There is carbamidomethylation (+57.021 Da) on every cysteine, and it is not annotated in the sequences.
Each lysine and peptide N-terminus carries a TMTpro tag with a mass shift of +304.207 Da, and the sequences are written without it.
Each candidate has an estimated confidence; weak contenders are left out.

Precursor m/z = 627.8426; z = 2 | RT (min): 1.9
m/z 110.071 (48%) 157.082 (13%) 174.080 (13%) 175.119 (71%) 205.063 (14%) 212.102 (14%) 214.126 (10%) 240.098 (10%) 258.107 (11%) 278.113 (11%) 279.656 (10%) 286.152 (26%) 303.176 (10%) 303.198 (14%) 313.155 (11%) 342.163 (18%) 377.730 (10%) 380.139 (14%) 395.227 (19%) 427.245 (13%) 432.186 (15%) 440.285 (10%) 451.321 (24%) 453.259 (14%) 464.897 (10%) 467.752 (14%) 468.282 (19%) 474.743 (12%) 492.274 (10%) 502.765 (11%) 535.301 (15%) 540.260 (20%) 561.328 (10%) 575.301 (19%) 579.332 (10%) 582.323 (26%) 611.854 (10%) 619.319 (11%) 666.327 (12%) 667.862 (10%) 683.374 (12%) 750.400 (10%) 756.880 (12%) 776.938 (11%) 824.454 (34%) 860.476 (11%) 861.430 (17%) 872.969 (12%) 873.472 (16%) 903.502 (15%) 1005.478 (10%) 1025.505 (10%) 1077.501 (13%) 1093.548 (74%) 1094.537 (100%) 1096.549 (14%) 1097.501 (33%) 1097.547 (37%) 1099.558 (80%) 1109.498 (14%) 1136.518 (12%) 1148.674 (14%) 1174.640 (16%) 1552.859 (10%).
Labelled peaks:
m/z 175.12: y1
m/z 303.18: y2
m/z 468.28: b1
m/z 582.32: b2
m/z 824.45: b4
m/z 286.15: y2-NH3
m/z 440.29: a1
m/z 619.32: p-NH3 2+
Putative peptide: YNLEQQR, 0.98
PTMs: only the fixed ones
Elemental formula: C48[13C]7H88N14[15N]2O17
Calculated monoisotopic mass: 1253.6689 Da
Bond coverage: 5 of 6
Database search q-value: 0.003
Termini: one end was not made by the enzyme
Residues the ladder does not order: L3-E4

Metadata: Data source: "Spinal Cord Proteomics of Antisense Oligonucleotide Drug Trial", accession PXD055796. organism=Homo sapiens. Conditions of this sample: run type: fraction series; material: spinal cord tissue; extract: high-pH reversed-phase peptide fraction; fraction: 60. The proteins underwent trypsin digestion. These are HCD spectra acquired on Orbitrap Astral.